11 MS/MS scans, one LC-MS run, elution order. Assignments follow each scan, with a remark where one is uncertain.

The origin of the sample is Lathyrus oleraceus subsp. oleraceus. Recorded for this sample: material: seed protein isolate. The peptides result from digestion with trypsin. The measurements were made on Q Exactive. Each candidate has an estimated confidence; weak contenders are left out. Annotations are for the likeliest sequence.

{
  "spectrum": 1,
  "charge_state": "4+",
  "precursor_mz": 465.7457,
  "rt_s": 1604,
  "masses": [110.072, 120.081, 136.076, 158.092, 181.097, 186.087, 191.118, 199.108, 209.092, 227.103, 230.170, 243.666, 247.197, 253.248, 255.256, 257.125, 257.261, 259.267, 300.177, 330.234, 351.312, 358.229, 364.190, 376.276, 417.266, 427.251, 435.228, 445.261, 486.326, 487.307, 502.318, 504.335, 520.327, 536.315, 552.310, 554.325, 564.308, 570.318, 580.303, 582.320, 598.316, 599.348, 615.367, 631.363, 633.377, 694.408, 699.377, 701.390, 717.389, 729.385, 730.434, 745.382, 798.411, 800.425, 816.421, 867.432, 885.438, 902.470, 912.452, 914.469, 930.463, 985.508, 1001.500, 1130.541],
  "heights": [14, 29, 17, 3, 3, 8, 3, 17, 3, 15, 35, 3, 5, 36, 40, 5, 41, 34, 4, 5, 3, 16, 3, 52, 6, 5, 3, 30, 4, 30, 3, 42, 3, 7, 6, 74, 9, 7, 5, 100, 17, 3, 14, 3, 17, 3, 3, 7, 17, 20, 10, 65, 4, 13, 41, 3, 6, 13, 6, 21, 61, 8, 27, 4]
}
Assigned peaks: 376.276 y1, 504.335 y2, 633.377 y3, 730.434 y4, 358.229 b1, 445.261 b2, 598.316 b3, 745.382 b4, 816.421 b5, 930.463 b6, 1001.500 b7, 1130.541 b8, 486.326 y2-H2O, 487.307 y2-NH3, 615.367 y3-H2O, 427.251 b2-H2O, 580.303 b3-H2O, 364.190 b4-H2O++, 798.411 b5-H2O, 912.452 b6-H2O, 330.234 a1, 417.266 a2, 570.318 a3, 717.389 a4, 902.470 a6, 158.092 internal-AN-CO, 186.087 internal-AN, 199.108 internal-EP-CO, 209.092 internal-EP-H2O, 227.103 internal-EP, 257.125 internal-ANA, 110.072 immonium H, 120.081 immonium F, 230.170 whole tag
Shortlist:
  (tmt)-QSH(ox)FANAEPEQK(tmt) [0.70]

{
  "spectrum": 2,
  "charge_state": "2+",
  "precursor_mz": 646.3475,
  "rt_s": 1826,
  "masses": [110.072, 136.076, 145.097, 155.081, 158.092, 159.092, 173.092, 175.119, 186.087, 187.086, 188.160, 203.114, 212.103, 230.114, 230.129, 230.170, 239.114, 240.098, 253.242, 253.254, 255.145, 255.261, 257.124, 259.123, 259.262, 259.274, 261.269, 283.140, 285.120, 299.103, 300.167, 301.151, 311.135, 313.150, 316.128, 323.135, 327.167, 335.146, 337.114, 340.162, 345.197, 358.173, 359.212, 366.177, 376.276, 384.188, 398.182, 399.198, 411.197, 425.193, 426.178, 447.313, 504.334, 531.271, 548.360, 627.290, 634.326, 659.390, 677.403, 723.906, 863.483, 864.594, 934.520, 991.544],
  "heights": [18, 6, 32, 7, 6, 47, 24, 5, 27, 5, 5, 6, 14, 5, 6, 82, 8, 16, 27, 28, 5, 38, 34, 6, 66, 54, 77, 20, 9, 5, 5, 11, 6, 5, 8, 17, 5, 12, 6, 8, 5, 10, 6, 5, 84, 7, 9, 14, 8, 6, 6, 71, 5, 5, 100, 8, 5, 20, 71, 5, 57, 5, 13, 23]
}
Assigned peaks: 376.276 y1, 447.313 y2, 548.360 y3, 677.403 y4, 863.483 y5, 934.520 y6, 991.544 y7, 173.092 b2, 301.151 b3, 358.173 b4, 659.390 y4-H2O, 155.081 b2-H2O, 283.140 b3-H2O, 340.162 b4-H2O, 411.197 b5-H2O, 145.097 a2, 158.092 internal-QG-CO, 186.087 internal-QG, 257.124 internal-AQG, 316.128 internal-WE, 159.092 immonium W, 230.170 whole tag
Shortlist:
  TAQGAWETAK(tmt) [0.99]
Molecular formula: C54[13C]4H91N14[15N]O18

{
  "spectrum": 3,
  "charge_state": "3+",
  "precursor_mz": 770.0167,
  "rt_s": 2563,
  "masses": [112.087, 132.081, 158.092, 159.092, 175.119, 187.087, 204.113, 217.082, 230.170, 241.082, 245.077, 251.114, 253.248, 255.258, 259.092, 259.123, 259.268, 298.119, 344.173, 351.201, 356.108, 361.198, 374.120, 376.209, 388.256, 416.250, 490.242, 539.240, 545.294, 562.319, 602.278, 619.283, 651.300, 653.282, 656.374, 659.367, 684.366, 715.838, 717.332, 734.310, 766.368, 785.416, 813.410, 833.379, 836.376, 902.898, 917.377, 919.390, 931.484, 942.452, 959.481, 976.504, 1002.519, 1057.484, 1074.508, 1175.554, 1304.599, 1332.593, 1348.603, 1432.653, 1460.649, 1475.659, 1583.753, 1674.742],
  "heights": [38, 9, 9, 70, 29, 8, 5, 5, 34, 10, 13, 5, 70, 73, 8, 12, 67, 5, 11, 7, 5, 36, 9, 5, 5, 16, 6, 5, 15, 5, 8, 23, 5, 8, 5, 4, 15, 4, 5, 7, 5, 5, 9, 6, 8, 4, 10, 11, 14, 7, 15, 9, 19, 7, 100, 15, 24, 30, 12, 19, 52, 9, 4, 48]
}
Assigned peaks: 175.119 y1, 361.198 y2, 490.242 y3, 619.283 y4, 416.250 b1, 545.294 b2, 351.201 b3++, 959.481 b5, 1074.508 b6, 602.278 b7++, 1332.593 b8, 1460.649 b9, 158.092 y1-NH3, 344.173 y2-NH3, 684.366 b3-NH3, 813.410 b4-NH3, 942.452 b5-NH3, 1057.484 b6-NH3, 836.376 b11-NH3++, 388.256 a1, 931.484 a5, 1304.599 a8, 1432.653 a9, 217.082 internal-ED-CO, 241.082 internal-EE-H2O, 245.077 internal-ED, 259.092 internal-EE, 356.108 internal-EED-H2O, 374.120 internal-EED, 112.087 immonium R-NH3, 159.092 immonium W, 230.170 whole tag
Shortlist:
  (tmt)-WEREEDEEQVEEEWR as its M+1 isotope [0.99]
Molecular formula: C96[13C]4H144N25[15N]O37

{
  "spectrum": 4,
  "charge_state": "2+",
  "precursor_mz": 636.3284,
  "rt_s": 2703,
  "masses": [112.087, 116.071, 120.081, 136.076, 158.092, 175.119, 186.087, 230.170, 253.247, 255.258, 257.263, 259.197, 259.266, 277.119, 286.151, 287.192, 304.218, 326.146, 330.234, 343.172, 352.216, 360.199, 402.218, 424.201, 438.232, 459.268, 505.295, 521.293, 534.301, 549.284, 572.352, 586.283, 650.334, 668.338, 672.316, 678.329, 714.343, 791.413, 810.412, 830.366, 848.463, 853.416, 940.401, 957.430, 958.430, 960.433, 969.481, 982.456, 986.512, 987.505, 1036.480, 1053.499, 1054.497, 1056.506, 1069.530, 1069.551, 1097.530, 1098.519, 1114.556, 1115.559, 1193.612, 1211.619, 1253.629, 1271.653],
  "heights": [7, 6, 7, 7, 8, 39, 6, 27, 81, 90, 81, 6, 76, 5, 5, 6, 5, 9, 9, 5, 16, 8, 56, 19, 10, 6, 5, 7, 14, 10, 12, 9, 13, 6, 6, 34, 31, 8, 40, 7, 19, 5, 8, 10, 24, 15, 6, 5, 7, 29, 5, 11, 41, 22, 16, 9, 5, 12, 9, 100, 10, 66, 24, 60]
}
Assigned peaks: 175.119 y1, 360.199 y3, 459.268 y4, 572.352 y5, 287.192 b1, 402.218 b2, 549.284 b3, 969.481 b7, 158.092 y1-NH3, 286.151 y2-NH3, 343.172 y3-NH3, 853.416 y7-NH3, 259.197 a1, 521.293 a3, 1271.653 parent, 112.087 immonium R-NH3, 120.081 immonium F, 230.170 whole tag
Shortlist:
  (tmt)-GDFELVGQR + a sodium ion in place of a proton (+21.982 Da) (site open) [0.40]

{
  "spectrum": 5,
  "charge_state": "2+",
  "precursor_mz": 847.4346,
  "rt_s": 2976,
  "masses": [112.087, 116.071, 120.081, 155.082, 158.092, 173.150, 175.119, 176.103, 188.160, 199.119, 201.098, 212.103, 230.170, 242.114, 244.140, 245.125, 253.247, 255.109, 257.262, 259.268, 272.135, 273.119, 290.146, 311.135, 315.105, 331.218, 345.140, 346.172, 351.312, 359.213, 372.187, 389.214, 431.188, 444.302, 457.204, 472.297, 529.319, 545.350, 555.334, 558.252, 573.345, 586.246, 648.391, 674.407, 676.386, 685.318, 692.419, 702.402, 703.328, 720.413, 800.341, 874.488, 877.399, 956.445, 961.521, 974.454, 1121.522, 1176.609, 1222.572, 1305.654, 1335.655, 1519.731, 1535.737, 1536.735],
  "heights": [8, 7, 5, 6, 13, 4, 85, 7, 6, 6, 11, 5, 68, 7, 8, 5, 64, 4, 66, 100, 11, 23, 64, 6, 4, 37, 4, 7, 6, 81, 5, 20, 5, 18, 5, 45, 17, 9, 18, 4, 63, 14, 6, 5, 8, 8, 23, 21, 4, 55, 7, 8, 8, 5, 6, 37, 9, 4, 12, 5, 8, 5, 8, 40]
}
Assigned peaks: 175.119 y1, 290.146 y2, 389.214 y3, 877.399 y8, 974.454 y9, 1121.522 y10, 1222.572 y11, 1335.655 y12, 359.213 b1, 472.297 b2, 573.345 b3, 720.413 b4, 874.488 b6, 961.521 b7, 1176.609 b9, 1305.654 b10, 158.092 y1-NH3, 272.135 y2-H2O, 273.119 y2-NH3, 372.187 y3-NH3, 956.445 y9-H2O, 555.334 b3-H2O, 702.402 b4-H2O, 331.218 a1, 444.302 a2, 545.350 a3, 692.419 a4, 155.082 internal-PG, 242.114 internal-PGS, 345.140 internal-SQE, 457.204 internal-PGSSQ, 586.246 internal-PGSSQE, 112.087 immonium R-NH3, 120.081 immonium F, 230.170 whole tag
Shortlist:
  (tmt)-ELTFPGSSQEVN(deam)R [0.99]
Molecular formula: C70[13C]4H117N18[15N]O26

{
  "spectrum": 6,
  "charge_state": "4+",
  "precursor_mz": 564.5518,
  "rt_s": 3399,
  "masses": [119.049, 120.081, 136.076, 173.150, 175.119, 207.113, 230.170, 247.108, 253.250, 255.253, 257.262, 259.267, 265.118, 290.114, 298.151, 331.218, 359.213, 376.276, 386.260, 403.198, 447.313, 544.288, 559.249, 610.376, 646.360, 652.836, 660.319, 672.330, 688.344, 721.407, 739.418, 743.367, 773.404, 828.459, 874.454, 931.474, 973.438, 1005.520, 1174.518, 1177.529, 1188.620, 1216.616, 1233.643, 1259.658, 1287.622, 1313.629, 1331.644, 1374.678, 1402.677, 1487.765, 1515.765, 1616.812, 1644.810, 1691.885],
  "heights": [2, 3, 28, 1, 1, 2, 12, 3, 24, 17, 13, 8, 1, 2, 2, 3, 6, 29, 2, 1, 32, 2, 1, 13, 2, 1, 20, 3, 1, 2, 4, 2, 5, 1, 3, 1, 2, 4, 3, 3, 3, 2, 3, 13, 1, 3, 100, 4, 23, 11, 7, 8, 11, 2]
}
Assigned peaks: 376.276 y1, 447.313 y2, 610.376 y3, 739.418 y4, 359.213 b1, 660.319 b3, 773.404 b4, 874.454 b5, 931.474 b6, 544.288 b7++, 1216.616 b8, 1331.644 b9, 1402.677 b10, 1515.765 b11, 1644.810 b12, 721.407 y4-H2O, 1691.885 y13-H2O, 1313.629 b9-H2O, 331.218 a1, 1188.620 a8, 1374.678 a10, 1487.765 a11, 1616.812 a12, 136.076 immonium Y, 230.170 whole tag
Shortlist:
  (tmt)-EWDITGREDAIEYAK(tmt) as its M+1 isotope [0.99]
Molecular formula: C95[13C]8H158N22[15N]2O32

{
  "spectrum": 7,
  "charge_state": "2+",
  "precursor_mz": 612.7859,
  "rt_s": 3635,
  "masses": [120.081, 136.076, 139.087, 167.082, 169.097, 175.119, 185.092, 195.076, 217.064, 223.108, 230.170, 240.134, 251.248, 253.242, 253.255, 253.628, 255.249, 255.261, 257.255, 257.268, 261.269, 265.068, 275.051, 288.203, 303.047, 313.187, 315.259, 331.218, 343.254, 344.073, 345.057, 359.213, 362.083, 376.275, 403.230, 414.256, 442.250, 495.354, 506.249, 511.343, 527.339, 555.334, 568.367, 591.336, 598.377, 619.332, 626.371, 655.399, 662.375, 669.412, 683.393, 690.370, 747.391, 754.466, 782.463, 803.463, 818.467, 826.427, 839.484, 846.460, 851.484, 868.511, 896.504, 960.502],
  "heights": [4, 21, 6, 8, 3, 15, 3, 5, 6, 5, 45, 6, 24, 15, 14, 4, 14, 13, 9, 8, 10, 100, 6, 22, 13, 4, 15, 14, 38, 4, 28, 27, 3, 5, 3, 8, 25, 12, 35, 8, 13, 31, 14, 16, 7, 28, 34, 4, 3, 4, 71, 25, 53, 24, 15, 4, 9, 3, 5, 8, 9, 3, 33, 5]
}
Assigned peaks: 265.068 y2, 359.213 b1, 506.249 b2, 619.332 b3, 690.370 b4, 747.391 b5, 846.460 b6, 960.502 b7, 362.083 y3-NH3, 442.250 b2-CH4SO, 555.334 b3-CH4SO, 626.371 b4-CH4SO, 683.393 b5-CH4SO, 782.463 b6-CH4SO, 896.504 b7-CH4SO, 331.218 a1, 591.336 a3, 662.375 a4, 818.467 a6, 230.170 whole tag
Shortlist:
  [+229.1629]-EM[+15.9949]LAGVNPC[+45.9877] [0.80]

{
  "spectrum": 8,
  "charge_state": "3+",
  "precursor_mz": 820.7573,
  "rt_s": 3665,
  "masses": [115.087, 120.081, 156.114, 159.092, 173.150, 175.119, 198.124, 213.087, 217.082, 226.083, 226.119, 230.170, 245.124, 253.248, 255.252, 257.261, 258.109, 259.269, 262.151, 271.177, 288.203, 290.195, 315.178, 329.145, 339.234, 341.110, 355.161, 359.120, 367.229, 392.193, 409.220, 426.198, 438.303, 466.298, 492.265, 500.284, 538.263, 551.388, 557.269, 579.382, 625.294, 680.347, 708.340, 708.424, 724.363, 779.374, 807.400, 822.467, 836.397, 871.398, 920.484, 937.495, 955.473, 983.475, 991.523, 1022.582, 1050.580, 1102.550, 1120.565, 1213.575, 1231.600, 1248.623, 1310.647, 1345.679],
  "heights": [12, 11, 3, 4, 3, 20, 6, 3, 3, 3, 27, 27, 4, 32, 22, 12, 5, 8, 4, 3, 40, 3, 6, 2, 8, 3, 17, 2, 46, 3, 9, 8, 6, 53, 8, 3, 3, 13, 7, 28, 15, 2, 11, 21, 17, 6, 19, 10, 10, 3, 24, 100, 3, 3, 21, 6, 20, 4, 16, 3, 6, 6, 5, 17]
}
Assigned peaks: 175.119 y1, 262.151 y2, 409.220 y3, 538.263 y4, 625.294 y5, 724.363 y6, 871.398 y7, 367.229 b1, 466.298 b2, 579.382 b3, 290.195 b3++, 708.424 b4, 822.467 b5, 937.495 b6, 1050.580 b7, 245.124 y2-NH3, 392.193 y3-NH3, 807.400 y7-CH4SO, 920.484 y8-CH4SO, 991.523 y9-CH4SO, 1120.565 y10-CH4SO, 1248.623 y11-CH4SO, 1345.679 y12-CH4SO, 339.234 a1, 438.303 a2, 551.388 a3, 1022.582 a7, 198.124 internal-PQ-CO, 217.082 internal-SE, 226.119 internal-PQ, 258.109 internal-QE, 329.145 internal-QEA, 341.110 internal-END-H2O, 355.161 internal-PQE, 359.120 internal-END, 426.198 internal-PQEA, 120.081 immonium F, 230.170 whole tag
Shortlist:
  (tmt)-HVIENDLPQEALM(ox)VSEFSR as its M+1 isotope [0.98]
Molecular formula: C104[13C]4H172N27[15N]O35S

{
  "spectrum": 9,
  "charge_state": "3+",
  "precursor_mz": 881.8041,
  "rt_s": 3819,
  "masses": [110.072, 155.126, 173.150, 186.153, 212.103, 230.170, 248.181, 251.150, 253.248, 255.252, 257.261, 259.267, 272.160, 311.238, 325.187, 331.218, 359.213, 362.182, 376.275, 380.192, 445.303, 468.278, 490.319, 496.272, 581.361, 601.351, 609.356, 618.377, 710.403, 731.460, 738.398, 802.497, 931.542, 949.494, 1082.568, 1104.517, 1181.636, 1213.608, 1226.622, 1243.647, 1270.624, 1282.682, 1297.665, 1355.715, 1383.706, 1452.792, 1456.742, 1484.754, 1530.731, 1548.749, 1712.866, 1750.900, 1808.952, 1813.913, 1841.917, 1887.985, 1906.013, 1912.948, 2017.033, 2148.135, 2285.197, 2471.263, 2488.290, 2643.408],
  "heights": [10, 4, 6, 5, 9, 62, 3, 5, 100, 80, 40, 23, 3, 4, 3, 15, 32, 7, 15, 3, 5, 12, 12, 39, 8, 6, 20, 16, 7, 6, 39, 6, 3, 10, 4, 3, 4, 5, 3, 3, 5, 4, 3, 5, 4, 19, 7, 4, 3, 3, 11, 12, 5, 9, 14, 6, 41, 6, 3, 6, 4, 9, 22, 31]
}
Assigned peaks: no assignments
Shortlist: unidentified

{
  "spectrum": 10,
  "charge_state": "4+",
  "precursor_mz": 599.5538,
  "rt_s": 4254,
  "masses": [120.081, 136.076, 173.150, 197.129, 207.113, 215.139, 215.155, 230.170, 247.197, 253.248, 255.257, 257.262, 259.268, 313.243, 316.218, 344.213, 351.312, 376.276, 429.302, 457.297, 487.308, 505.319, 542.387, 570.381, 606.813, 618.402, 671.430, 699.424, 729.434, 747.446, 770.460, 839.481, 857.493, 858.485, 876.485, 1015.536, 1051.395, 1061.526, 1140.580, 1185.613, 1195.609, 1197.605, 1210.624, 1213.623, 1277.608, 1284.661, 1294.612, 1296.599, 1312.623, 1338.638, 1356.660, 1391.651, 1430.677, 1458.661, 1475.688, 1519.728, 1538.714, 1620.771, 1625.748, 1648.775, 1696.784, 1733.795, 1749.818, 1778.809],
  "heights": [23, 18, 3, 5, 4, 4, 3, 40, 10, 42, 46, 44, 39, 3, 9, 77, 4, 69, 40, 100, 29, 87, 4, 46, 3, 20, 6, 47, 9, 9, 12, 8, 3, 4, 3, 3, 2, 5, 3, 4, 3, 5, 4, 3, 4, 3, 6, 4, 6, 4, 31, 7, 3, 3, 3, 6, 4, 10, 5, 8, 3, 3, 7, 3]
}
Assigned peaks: 376.276 y1, 505.319 y2, 618.402 y3, 747.446 y4, 876.485 y5, 1277.608 y8, 1391.651 y9, 1538.714 y10, 1625.748 y11, 1696.784 y12, 344.213 b1, 457.297 b2, 570.381 b3, 699.424 b4, 770.460 b5, 857.493 b6, 1356.660 b10, 1519.728 b11, 1648.775 b12, 487.308 y2-H2O, 729.434 y4-H2O, 858.485 y5-H2O, 839.481 b6-H2O, 316.218 a1, 429.302 a2, 542.387 a3, 671.430 a4, 1620.771 a12, 120.081 immonium F, 136.076 immonium Y, 230.170 whole tag
Shortlist:
  (tmt)-NILEASFNTDYEEIEK(tmt) + a sodium ion in place of a proton (+21.982 Da) (site open) [0.90]

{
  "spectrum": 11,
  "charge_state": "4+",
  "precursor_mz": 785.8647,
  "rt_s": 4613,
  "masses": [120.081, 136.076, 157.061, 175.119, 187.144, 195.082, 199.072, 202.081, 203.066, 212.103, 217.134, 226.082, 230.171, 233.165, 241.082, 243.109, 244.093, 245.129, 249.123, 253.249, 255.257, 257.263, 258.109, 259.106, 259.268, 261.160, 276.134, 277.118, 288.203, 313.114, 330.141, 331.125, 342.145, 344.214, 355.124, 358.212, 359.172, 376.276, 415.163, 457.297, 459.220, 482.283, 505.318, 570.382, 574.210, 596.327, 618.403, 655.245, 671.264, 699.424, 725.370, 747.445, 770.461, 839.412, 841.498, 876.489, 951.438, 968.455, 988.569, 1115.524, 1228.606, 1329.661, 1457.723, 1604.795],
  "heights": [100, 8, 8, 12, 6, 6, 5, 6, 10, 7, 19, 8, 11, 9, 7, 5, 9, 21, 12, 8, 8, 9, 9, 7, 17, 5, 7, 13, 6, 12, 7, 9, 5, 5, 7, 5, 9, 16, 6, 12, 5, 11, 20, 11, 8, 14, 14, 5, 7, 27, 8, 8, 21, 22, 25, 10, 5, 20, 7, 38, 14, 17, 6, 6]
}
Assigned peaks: 175.119 y1, 288.203 y2, 482.283 y4, 596.327 y5, 725.370 y6, 839.412 y7, 968.455 y8, 1115.524 y9, 1228.606 y10, 1329.661 y11, 1457.723 y12, 1604.795 y13, 203.066 b2, 331.125 b3, 574.210 b5, 671.264 b6, 313.114 b3-H2O, 202.081 internal-SN, 212.103 internal-NP, 217.134 internal-PF-CO, 233.165 internal-FI-CO, 243.109 internal-NQ, 244.093 internal-DQ, 245.129 internal-PF, 249.123 internal-FE-CO, 258.109 internal-QE, 259.106 internal-FE-H2O, 261.160 internal-FI, 276.134 internal-QF, 277.118 internal-FE, 330.141 internal-SNQ, 358.212 internal-PFI, 359.172 internal-NPF, 120.081 immonium F
Shortlist:
  SDQENPFIFESNQFQTLFENENGHIR [0.99]
Molecular formula: C138H198N38O47